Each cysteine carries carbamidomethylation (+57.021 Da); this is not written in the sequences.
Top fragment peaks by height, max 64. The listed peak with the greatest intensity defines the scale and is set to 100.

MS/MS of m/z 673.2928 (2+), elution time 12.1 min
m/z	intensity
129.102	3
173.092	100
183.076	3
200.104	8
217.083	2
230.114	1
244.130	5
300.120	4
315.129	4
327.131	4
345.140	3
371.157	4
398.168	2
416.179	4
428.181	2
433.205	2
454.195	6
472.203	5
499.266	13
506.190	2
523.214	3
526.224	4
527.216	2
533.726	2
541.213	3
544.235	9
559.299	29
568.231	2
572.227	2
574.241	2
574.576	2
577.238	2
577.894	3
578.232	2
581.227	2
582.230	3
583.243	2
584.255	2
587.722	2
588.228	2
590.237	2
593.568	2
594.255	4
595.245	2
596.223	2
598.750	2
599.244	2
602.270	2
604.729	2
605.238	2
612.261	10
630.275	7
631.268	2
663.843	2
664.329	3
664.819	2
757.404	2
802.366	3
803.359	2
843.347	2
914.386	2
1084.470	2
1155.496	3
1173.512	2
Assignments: {"173.092": "y2 +PG", "244.130": "y3 +A", "802.366": "y9", "200.104": "b2 +AQ", "315.129": "b3 +D", "416.179": "b4 +T", "544.235": "b5 +Q", "843.347": "b8 +PSD", "914.386": "b9 +A", "1173.512": "b12 +TSA", "183.076": "b2-NH3", "398.168": "b4-H2O", "526.224": "b5-H2O", "527.216": "b5-NH3", "1084.470": "b11-H2O", "1155.496": "b12-H2O", "217.083": "internal-DT", "230.114": "internal-TQ", "300.120": "internal-PSD", "327.131": "internal-QDT-H2O", "345.140": "internal-QDT", "371.157": "internal-PSDA", "428.181": "internal-QPSD", "472.203": "internal-PSDAT"}
Top hit: AQDTQPSDATSAPG
Assignment confidence: 99%
Could also be: none in contention
Theoretical neutral mass: 1344.5794 Da; Mass error: -6.2 ppm; Intensity explained: 57%; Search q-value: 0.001; From protein: Cyclic GMP-AMP synthase (CGAS, Q8N884); Protein's organism: Homo sapiens; Order not shown by the fragments: A1-Q2, P6-D8, T10-S11, P13-G14

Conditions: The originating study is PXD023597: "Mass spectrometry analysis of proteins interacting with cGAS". Species: Homo sapiens. Recorded for this sample: strain: HEK293A; material: cell lysate immunoprecipitate; extract: S-protein agarose pull-down, SDS-PAGE gel slices, trypsin digest. The proteins were cleaved with trypsin. The measurements used LTQ Orbitrap Elite as the mass spectrometer and HCD for fragmentation.